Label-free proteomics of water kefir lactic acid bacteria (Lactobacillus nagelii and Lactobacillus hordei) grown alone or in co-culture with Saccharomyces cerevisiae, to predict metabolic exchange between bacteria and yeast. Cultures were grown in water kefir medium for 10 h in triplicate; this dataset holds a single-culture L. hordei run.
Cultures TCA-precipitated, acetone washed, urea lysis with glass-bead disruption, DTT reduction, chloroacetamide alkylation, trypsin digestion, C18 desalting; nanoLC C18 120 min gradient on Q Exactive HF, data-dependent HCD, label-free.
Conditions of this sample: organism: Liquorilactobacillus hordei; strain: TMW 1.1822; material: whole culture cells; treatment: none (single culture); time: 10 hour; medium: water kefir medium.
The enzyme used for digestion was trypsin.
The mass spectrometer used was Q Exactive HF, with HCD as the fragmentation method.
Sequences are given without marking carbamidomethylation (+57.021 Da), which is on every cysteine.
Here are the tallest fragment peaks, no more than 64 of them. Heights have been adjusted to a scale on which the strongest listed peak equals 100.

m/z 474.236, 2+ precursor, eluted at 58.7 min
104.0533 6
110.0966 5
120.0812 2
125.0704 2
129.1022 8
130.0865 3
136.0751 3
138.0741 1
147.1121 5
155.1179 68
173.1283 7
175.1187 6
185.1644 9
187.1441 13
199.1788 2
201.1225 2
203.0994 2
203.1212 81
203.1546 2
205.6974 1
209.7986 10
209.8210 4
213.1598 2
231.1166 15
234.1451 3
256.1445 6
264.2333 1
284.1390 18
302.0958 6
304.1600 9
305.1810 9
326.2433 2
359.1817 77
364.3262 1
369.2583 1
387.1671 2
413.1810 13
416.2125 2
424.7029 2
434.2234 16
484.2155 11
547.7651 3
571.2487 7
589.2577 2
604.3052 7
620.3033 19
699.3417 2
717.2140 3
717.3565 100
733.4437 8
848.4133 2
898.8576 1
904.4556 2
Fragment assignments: 104.0533 (imm(M)) | 129.1022 (y1-H2O) | 130.0865 (y1-NH3) | 147.1121 (y1) | 203.1212 (a2) | 231.1166 (b2) | 234.1451 (y2) | 256.1445 (internal PW-CO) | 284.1390 (internal PW) | 305.1810 (y3) | 359.1817 (y6++) | 387.1671 (internal WEA) | 413.1810 (internal PWE) | 416.2125 (y4-H2O) | 424.7029 (y7++) | 434.2234 (y4) | 484.2155 (internal PWEA) | 571.2487 (internal PWEAS) | 620.3033 (y5) | 699.3417 (y6-H2O) | 717.3565 (y6)
Possible sequences: {"VMPWEASK": "99%"}
Elemental formula: C43H66N10O12S
Backbone bonds with an ion: 7 of 7
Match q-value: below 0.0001
Protein match: Exonuclease SbcC (BSQ49_04560, A0A3Q8CBW7)
Taxon: Liquorilactobacillus hordei
Stretches of unproven order: none